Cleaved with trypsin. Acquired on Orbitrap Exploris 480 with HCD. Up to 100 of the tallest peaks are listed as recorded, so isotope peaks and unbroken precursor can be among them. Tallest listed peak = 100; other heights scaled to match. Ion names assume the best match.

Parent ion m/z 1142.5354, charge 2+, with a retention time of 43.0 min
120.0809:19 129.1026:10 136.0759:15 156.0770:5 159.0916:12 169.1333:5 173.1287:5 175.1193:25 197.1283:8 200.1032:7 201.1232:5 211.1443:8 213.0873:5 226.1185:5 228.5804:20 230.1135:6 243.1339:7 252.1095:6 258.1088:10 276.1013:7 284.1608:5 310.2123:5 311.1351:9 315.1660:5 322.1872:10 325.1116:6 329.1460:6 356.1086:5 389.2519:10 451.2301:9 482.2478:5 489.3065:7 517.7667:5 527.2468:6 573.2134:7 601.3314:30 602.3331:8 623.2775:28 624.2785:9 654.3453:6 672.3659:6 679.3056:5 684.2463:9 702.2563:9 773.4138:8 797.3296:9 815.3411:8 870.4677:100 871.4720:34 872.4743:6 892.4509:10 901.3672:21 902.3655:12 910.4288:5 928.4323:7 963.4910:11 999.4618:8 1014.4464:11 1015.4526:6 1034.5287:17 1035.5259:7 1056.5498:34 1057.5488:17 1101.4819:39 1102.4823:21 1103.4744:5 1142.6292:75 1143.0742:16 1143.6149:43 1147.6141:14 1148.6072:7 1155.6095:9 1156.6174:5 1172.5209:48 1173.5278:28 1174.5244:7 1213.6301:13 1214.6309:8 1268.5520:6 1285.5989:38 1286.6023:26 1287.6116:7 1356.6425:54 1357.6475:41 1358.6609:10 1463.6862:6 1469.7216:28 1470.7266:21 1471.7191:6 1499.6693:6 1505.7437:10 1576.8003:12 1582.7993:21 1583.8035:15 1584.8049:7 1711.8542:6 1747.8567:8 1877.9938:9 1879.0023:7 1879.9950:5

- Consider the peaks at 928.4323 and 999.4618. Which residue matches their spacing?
  Between the peaks lies a gap of 71.0295, matching alanine (A), for which the residue mass is 71.0371.

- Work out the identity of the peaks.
  175.12 y1, 322.19 y2, 451.23 y3, 623.28 y5, 901.37 y7, 1014.45 y8, 1101.48 y9, 1172.52 y10, 1285.60 y11, 1356.64 y12, 1469.72 y13, 1582.80 y14, 1711.85 y15, 329.15 b3, 573.21 b5, 702.26 b6, 815.34 b7, 928.43 b8, 999.46 b9, 311.14 b3-H2O, 684.25 b6-H2O, 797.33 b7-H2O, 173.13 SI-CO internal, 200.10 AQ internal, 201.12 SI internal, 230.11 QE-CO internal, 243.13 EL internal, 258.11 QE internal, 120.08 Imm-F, 136.08 Imm-Y, 624.28 y5+i, 902.37 y7+i, 1015.45 y8+i, 1102.48 y9+i, 1173.53 y10+i, 1174.52 y10+2i, 1286.60 y11+i, 1287.61 y11+2i, 1357.65 y12+i, 1358.66 y12+2i, 1470.73 y13+i, 1471.72 y13+2i, 1583.80 y14+i, 1584.80 y14+2i

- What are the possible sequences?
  {"EAQEDELLALASIYDGDEFR": "99%"}

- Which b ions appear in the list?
  b3, b5, b6, b7, b8 and b9.

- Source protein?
  E3 ubiquitin-protein ligase RNF14 (RNF14, Q9UBS8), residues 7 to 26.

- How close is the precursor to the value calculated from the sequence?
  Taking 1142.5344 as the calculated m/z, the error equals +0.9 ppm.

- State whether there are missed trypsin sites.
  The peptide contains none.